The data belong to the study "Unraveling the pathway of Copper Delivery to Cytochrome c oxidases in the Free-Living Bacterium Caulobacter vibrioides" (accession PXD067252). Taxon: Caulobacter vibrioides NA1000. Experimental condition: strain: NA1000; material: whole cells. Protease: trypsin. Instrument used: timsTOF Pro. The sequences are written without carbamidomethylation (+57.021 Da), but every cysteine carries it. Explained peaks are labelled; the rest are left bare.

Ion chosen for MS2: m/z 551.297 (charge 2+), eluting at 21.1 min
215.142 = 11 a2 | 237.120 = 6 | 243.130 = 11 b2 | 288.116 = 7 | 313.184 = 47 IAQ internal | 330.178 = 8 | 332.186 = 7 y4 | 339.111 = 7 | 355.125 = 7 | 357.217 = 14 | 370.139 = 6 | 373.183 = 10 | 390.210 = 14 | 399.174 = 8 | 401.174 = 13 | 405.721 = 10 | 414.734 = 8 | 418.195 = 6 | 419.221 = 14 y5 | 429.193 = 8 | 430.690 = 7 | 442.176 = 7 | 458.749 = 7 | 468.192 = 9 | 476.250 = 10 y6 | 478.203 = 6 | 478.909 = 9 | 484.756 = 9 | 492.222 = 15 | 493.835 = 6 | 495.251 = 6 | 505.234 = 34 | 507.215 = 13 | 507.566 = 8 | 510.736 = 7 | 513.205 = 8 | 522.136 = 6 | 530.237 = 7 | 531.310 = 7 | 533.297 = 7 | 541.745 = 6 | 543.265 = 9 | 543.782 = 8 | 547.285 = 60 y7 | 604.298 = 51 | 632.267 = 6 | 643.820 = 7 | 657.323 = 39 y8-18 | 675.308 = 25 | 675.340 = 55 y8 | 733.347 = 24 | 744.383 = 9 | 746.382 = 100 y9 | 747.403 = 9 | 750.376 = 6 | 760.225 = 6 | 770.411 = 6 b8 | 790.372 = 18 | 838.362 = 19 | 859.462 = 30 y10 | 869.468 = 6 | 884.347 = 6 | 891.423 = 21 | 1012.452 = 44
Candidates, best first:
1) LEIAQAGSGGAK (prob. 99%)
PTMs: none
Formula: C46H80N14O17
Monoisotopic mass: 1100.5826 Da
Bond coverage: 7 of 11
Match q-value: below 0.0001
Source protein: Putative auto-transporter adhesin head GIN domain-containing protein (CCNA_01303, A0A0H3C707)
Residues: 151-162
Precursor neutral mass: 1100.579 Da
Residues the ladder does not order: L1-E2, G9-K12